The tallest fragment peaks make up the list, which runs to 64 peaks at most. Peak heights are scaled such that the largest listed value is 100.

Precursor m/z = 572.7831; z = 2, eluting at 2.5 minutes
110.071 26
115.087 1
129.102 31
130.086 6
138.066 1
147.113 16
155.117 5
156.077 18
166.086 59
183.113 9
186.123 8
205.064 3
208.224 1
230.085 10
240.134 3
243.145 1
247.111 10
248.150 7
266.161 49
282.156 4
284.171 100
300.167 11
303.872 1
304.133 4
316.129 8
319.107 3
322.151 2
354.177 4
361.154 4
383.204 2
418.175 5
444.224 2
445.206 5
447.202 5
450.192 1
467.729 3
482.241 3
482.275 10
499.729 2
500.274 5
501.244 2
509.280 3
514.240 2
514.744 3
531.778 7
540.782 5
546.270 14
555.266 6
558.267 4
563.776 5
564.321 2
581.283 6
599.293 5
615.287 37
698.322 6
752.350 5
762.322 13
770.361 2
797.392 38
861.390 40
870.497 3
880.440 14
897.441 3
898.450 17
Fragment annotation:
* 147.113 = y1 +K
* 284.171 = y2 +H
* 599.293 = y4 +PW(diox)
* 898.450 = y8
* 247.111 = b2 +VM(ox)
* 304.133 = b3 +G
* 361.154 = b4 +G
* 418.175 = b5 +G
* 546.270 = b6 +K
* 861.390 = b8 +PW(diox)
* 499.729 = b9 2+ +H
* 129.102 = y1-H2O
* 130.086 = y1-NH3
* 266.161 = y2-H2O
* 581.283 = y4-H2O
* 183.113 = b2-CH4SO
* 240.134 = b3-CH4SO
* 354.177 = b5-CH4SO
* 482.275 = b6-CH4SO
* 797.392 = b8-CH4SO
* 540.782 = p-CH4SO 2+
* 563.776 = p-H2O 2+
* 243.145 = int GGK
* 300.167 = int GGGK
* 319.107 = int M(ox)GGG
* 444.224 = int KPW(diox)
* 501.244 = int GKPW(diox)
* 110.071 = imm(H)
Candidate: VM(ox)GGGKPW(diox)HK
Est. probability: 90%
Other candidates: -
Cleavages seen: 7 of 9
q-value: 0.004
Source protein: Cysteine and glycine-rich protein 3 (CSRP3, P50461)
Position in protein: 133-142
Species: Homo sapiens

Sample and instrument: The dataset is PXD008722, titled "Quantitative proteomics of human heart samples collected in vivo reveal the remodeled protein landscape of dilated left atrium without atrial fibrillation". The sample was sourced from Homo sapiens. Sample conditions: material: right atrium biopsy; clinical group: mitral valve regurgitation; fraction: 11. Protease: trypsin. MS2 spectra: HCD, acquired on Q Exactive.